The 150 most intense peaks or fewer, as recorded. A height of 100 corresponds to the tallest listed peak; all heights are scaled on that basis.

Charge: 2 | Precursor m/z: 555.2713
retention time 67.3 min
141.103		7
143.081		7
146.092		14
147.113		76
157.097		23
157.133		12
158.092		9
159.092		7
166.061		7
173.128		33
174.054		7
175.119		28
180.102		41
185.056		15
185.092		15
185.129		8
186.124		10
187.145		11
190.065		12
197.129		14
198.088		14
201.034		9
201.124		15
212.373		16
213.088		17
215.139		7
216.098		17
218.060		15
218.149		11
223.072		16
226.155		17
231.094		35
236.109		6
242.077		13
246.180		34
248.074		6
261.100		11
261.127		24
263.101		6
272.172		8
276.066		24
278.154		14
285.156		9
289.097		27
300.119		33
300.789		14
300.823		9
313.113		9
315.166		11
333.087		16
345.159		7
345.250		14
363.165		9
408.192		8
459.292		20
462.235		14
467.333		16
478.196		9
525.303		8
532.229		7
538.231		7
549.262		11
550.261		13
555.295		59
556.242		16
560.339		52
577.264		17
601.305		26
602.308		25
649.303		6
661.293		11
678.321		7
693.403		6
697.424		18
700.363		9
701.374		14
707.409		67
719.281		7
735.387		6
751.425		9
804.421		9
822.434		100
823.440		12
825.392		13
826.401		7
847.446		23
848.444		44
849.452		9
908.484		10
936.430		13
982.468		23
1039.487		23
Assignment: GVQFQNW(+31.99)AK
Posterior probability: 0.40
Neutral mass: 1108.528 Da
Peak annotations:
mz,ion
147.11,y1
157.10,b2
159.09,imm. W
201.12,y2-NH3
218.15,y2
285.16,b3
550.26,y4
661.29,y5-NH3
678.32,y5
825.39,y6
826.40,y6 isotope

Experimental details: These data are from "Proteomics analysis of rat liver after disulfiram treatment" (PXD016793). The sample was taken from Rattus norvegicus. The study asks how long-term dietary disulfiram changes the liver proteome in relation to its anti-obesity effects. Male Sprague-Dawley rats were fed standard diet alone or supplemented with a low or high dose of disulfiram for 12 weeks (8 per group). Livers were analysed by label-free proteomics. Recorded for this sample: strain: Sprague-Dawley; material: liver; treatment: disulfiram; dose: 100 mg/kg body weight; medium: standard diet; time: 12 weeks. Digestion enzyme: trypsin. Note that the data were acquired on Q Exactive with HCD fragmentation.